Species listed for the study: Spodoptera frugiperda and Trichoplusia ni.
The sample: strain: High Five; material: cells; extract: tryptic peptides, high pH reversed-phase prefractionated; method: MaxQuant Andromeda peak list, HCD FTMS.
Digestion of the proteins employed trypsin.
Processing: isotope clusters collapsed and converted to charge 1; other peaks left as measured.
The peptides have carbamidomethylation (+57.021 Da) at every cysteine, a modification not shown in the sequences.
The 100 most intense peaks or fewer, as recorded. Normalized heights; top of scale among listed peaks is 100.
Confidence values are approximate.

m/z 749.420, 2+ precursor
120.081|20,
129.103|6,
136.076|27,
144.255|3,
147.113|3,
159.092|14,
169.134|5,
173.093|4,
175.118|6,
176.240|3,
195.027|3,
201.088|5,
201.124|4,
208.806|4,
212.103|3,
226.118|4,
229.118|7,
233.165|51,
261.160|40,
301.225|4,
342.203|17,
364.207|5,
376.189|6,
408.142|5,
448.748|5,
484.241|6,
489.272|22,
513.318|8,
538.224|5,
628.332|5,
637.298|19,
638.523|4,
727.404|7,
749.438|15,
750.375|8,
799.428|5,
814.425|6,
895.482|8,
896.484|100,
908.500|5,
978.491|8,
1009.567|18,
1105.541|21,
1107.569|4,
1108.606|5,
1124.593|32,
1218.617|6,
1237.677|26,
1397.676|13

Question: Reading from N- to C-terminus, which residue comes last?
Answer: K (lysine).

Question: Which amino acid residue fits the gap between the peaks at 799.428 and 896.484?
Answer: Here the gap is 97.056, a match for proline (P) with its residue mass of 97.053.

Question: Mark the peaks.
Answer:
y1 +K: 147.11
y7: 799.43
y8 +P: 896.48
y8 2+: 448.75
y9 +L: 1009.57
y10 +D: 1124.59
y11 +L: 1237.68
b2 +FL: 261.16
b4 +LD: 489.27
y1-H2O: 129.10
y10-NH3: 1107.57
a2: 233.17
int LD-CO: 201.12
int LD: 229.12
int LLD: 342.20
int PTSN[+0.9840]H: 538.22
int PTSN[+0.9840]HV: 637.30
Imm-F: 120.08

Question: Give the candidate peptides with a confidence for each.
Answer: FLLDLPTSN[+0.9840]HVLK (good)

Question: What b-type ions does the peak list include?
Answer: b2 and b4.

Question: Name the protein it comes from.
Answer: NTF2-related export protein (LOC113498689, A0A7E5W2T7, Trichoplusia ni), residues 60 to 72.

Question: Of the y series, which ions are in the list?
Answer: y1, y7, y8, y9, y10 and y11.